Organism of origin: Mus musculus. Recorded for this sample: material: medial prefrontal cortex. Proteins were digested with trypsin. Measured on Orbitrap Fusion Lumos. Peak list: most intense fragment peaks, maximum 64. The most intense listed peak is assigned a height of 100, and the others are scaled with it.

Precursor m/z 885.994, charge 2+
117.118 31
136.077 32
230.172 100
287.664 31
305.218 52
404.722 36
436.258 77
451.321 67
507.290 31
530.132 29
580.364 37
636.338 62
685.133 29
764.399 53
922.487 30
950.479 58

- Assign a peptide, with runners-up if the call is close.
  (tmtpro)-MAEQWLQEK(tmtpro) (confident, 99%)

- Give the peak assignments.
  305.218 [cleaved tag] | 436.258 [b1] | 451.321 [y1] | 507.290 [b2] | 580.364 [y2] | 636.338 [b3] | 764.399 [b4] | 922.487 [a5] | 950.479 [b5]

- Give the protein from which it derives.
  Transcription elongation factor SPT6 (Supt6h, Q62383), residues 1677 to 1685 (shared; other genes: 1).

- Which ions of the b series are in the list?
  b1, b2, b3, b4 and b5.

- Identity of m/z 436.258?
  m/z 436.258 represents b1, namely the first residue (M), charge 1+.

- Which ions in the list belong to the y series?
  y1 and y2.